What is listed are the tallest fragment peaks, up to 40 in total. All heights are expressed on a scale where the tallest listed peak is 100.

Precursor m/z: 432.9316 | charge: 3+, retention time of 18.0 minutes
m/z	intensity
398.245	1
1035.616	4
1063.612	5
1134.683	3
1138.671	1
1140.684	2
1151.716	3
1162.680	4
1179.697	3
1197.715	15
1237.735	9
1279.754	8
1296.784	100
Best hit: RPRSKERAVVV [0.60]
Precursor neutral mass: 1295.773 Da
Fragment annotation: b9-17 1063.612, y10 1140.684, a10 1151.716, b10-17 1162.680, b10 1179.697, prec 1296.784

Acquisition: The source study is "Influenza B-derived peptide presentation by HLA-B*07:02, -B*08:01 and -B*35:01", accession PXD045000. Derived from Homo sapiens. The peptides under study were measured in the absence of a protease digestion step. Measured on Q Exactive.